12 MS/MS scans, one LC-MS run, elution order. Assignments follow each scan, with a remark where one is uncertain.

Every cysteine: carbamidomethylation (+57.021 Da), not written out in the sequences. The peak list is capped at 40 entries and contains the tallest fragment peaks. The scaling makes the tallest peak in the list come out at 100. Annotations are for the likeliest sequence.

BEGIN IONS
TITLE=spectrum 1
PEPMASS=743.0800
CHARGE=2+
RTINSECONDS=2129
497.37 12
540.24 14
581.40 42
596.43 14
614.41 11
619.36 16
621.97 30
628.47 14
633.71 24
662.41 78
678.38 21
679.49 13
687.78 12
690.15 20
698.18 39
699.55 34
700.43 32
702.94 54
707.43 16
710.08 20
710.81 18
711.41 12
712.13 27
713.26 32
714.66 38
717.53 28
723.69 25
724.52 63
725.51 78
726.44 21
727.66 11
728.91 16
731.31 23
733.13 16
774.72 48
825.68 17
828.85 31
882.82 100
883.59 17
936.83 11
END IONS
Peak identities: no assignments
Putative IDs: not identified

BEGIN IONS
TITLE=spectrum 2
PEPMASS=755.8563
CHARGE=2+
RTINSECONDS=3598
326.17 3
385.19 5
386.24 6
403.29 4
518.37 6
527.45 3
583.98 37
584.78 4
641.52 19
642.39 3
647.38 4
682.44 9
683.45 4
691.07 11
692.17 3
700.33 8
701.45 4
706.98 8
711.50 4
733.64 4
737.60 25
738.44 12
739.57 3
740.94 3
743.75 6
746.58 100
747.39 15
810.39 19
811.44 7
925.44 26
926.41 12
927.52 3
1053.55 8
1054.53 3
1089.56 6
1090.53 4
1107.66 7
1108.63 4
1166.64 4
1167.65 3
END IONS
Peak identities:
403.29  y(3)
518.37  y(4)
647.38  y(5)
810.39  y(6)
925.44  y(7)
1053.55  y(8)
527.45  y(8)²⁺
1166.64  y(9)
583.98  y(9)²⁺
641.52  y(10)²⁺
691.07  y(11)²⁺
700.33  b(6)
1107.66  b(9)
385.19  y(3)-H2O
386.24  y(3)-NH3
326.17  b(3)-H2O
682.44  b(6)-H2O
1089.56  b(9)-H2O
746.58  precursor-H2O²⁺
701.45  b(6) M+1
811.44  y(6) M+1
926.41  y(7) M+1
1054.53  y(8) M+1
1108.63  b(9) M+1
1167.65  y(9) M+1
Putative IDs: {"EVDLKDYEDQQK with an M+1 precursor": "highly likely, 90%", "FHTLDSYEDKQK": "less likely, 5%"}
More than one sequence is compatible with the scan.
Molecular formula: C64H100N16O26
Matched intensity: 76%
Residues whose order the peaks leave open: Q10-K12

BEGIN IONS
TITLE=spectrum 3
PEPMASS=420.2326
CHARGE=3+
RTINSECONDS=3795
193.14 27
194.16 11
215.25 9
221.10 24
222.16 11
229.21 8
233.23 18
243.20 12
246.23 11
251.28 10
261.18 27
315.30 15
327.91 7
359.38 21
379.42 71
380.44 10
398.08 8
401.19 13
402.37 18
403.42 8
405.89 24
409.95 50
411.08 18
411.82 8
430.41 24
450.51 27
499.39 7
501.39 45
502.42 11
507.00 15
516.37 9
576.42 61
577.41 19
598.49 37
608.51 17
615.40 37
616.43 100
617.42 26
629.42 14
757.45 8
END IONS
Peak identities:
246.23  y(2)
359.38  y(3)
430.41  y(4)
501.39  y(5)
251.28  y(5)²⁺
516.37  b(4)
757.45  b(6)
379.42  b(6)²⁺
450.51  b(8)²⁺
507.00  b(9)²⁺
229.21  y(2)-NH3
499.39  b(4)-NH3
405.89  b(7)-H2O²⁺
315.30  y(6)²⁺ or b(5)²⁺
629.42  y(6) or b(5)
502.42  y(5) M+1
Putative IDs: {"KEEELQAALAR with an M+1 precursor": "highly likely, 85%"}
Molecular formula: C53H92N16O19
Matched intensity: 36%
Residues whose order the peaks leave open: K1-E4, L5-Q6, A10-R11

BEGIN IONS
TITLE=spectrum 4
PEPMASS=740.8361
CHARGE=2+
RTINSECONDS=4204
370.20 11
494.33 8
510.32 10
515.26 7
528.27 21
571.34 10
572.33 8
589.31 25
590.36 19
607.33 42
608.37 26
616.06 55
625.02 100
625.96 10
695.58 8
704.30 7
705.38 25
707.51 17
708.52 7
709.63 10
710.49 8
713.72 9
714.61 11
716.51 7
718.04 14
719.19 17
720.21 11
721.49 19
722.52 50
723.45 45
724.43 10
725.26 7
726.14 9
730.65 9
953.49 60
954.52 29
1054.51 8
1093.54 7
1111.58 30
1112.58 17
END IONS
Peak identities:
953.49  y(8)
1054.51  y(9)
1111.58  y(10)
625.02  y(11)²⁺
370.20  b(3)
528.27  b(5)
1093.54  y(10)-H2O
616.06  y(11)-H2O²⁺
510.32  b(5)-H2O
607.33  b(6)-H2O
1112.58  y(10) M+1
Putative IDs: {"TMHGTPISFSCSR": "highly likely, 90%"}
Molecular formula: C61H97N19O20S2
Matched intensity: 45%
Protein's organism: Homo sapiens
Residues whose order the peaks leave open: T1-M2, P6-R13

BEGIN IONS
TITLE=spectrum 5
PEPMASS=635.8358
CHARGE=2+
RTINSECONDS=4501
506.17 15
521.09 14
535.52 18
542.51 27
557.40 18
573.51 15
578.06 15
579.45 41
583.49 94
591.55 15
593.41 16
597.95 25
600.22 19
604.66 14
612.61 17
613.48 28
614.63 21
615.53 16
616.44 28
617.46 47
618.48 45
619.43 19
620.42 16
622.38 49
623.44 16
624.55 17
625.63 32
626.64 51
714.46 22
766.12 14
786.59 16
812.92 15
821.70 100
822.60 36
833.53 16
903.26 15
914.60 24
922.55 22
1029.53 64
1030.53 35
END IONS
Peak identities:
714.46  y(6)
914.60  y(8)
1029.53  y(9)
579.45  y(10)²⁺
557.40  b(5)
626.64  precursor-H2O²⁺
1030.53  y(9) M+1
Putative IDs: {"LQDVTFSSFVK": "highly likely, 90%"}
Molecular formula: C59H91N13O18
Matched intensity: 23%
Protein's organism: Homo sapiens
Residues whose order the peaks leave open: V4-T5, F6-K11

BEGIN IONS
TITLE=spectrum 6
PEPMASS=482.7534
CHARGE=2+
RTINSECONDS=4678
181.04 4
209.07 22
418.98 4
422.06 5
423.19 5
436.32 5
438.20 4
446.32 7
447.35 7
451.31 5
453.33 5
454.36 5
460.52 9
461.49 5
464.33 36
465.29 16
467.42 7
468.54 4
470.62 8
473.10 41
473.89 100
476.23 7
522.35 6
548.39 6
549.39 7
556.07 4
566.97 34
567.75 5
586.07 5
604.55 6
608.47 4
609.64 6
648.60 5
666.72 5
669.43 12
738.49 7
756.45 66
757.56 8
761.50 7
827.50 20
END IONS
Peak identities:
522.35  y(4)
669.43  y(5)
756.45  y(6)
827.50  y(7)
209.07  b(2)
738.49  y(6)-H2O
473.89  precursor-H2O²⁺
757.56  y(6) M+1
Putative IDs: {"HASFFSLR": "almost certain, 99%"}
Molecular formula: C45H65N13O11
Matched intensity: 46%
Protein's organism: Homo sapiens
Residues whose order the peaks leave open: F5-R8

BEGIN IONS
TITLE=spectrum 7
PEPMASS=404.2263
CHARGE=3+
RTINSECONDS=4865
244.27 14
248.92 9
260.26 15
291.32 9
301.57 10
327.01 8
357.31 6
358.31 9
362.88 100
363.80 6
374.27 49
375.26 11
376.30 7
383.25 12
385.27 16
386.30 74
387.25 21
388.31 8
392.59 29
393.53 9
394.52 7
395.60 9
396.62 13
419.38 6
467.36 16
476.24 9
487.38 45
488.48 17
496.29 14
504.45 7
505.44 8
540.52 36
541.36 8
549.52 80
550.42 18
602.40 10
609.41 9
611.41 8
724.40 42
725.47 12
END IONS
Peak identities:
260.26  y(2)
504.45  y(4)
358.31  b(3)
505.44  b(4)
476.24  b(8)²⁺
467.36  b(8)-H2O²⁺
487.38  b(4)-H2O or y(4)-NH3
Putative IDs: {"KQTFMAMLLK": "highly likely, 90%"}
Molecular formula: C55H95N13O13S2
Matched intensity: 14%
Protein's organism: Homo sapiens
Residues whose order the peaks leave open: K1-T3, M5-A6, M7-L8, L9-K10

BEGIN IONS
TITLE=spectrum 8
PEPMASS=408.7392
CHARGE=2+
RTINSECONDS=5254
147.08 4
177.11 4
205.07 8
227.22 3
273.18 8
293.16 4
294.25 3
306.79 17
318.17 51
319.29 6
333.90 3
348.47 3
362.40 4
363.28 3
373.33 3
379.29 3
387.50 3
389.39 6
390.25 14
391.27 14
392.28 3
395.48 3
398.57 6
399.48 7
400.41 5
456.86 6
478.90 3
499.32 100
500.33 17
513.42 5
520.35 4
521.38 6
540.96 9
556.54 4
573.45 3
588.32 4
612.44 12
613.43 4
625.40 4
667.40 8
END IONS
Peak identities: no assignments
Putative IDs: not identified

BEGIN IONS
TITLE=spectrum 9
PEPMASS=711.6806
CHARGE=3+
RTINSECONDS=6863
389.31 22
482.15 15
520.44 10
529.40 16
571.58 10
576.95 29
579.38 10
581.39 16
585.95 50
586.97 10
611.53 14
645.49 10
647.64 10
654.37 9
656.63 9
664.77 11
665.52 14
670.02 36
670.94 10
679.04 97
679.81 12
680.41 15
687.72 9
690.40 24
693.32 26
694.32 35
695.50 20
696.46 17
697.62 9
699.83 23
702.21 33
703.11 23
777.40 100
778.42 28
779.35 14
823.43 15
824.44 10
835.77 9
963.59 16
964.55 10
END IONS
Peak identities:
579.38  y(5)
680.41  y(6)
777.40  y(7)
389.31  y(7)²⁺
963.59  y(8)
581.39  b(5)
529.40  b(9)²⁺
585.95  b(10)²⁺
679.04  b(11)²⁺
835.77  b(14)²⁺
520.44  b(9)-H2O²⁺
670.02  b(11)-H2O²⁺
778.42  y(7) M+1
964.55  y(8) M+1
Putative IDs: {"EASHRPFTMLWPTDAAFR": "highly likely, 90%"}
Molecular formula: C97H141N27O26S
Matched intensity: 51%
Protein's organism: Homo sapiens
Residues whose order the peaks leave open: E1-R5, P6-M9, A15-R18

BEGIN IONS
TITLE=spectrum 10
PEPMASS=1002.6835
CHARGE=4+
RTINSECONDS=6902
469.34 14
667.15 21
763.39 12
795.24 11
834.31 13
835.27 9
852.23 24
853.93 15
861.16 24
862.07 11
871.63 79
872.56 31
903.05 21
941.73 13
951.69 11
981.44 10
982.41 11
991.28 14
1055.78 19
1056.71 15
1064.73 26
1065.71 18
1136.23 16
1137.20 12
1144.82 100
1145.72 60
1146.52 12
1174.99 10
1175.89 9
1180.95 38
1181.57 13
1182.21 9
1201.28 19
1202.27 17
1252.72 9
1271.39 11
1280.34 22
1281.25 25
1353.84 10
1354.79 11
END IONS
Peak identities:
763.39  y(6)
871.63  y(17)²⁺
951.69  y(18)²⁺
667.15  y(19)³⁺
1064.73  y(20)²⁺
1144.82  y(21)²⁺
1201.28  y(22)²⁺
1280.34  y(24)²⁺
853.93  y(24)³⁺
1353.84  y(25)²⁺
903.05  y(25)³⁺
1180.95  y(32)³⁺
469.34  b(4)
861.16  b(15)²⁺
Putative IDs: {"KIQVPDCCPGFFGTLCEPCPGGLGGVCSGHGQCQDR": "highly likely, 90%"}
Molecular formula: C165H255N51O54S6
Matched intensity: 50%
Protein's organism: Homo sapiens
Residues whose order the peaks leave open: K1-V4, P5-F11, G13-T14, P20-H30, G31-R36

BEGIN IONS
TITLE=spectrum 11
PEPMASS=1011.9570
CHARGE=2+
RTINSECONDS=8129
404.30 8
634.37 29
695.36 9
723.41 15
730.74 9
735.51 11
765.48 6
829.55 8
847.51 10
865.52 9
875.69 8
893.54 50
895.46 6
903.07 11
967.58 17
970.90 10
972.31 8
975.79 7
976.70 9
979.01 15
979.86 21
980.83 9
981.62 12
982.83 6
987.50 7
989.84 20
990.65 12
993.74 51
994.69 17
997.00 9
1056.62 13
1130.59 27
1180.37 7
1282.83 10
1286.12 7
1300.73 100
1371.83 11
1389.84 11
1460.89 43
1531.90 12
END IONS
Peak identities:
634.37  y(6)
735.51  y(7)
893.54  y(9)
1056.62  y(10)
1300.73  y(12)
1460.89  y(13)
1531.90  y(14)
903.07  y(16)²⁺
976.70  y(17)²⁺
723.41  b(6)
967.58  b(8)
1130.59  b(9)
1389.84  b(12)
1282.83  y(12)-H2O
695.36  a(6)
Putative IDs: {"AFCLACPFYGTTPFAGSR": "almost certain, 99%"}
Molecular formula: C92H131N23O25S2
Matched intensity: 56%
Protein's organism: Homo sapiens
Residues whose order the peaks leave open: C3-L4, P7-F8, G10-T11, P13-R18

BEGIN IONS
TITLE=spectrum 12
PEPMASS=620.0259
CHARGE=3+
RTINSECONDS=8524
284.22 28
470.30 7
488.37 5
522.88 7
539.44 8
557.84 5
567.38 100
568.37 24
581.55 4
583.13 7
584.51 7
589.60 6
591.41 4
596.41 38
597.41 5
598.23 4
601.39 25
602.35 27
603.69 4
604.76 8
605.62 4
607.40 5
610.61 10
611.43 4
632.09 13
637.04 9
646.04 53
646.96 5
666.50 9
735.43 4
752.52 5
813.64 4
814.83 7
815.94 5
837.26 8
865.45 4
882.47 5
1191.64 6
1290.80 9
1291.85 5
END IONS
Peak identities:
666.50  y(6)
646.04  y(11)²⁺
567.38  b(5)
284.22  b(5)²⁺
596.41  b(10)²⁺
568.37  b(5) M+1
Putative IDs: {"VQLLLSRRPESVSFAR": "more likely than not, 80%"}

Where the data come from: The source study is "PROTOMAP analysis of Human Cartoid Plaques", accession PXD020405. Sampled organism(s): Homo sapiens. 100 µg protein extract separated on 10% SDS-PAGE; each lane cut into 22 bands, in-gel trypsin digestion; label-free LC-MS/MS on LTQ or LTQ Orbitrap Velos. Sample conditions: material: carotid atherosclerotic plaque tissue; clinical group: carotid atherosclerosis; method: SDS-PAGE in-gel tryptic digest, label-free LC-MS/MS; fraction: gel band 1. Digestion of the proteins employed trypsin. The peptide ions were fragmented by CID. Low-resolution MS/MS; allow 0.5 m/z on fragment masses.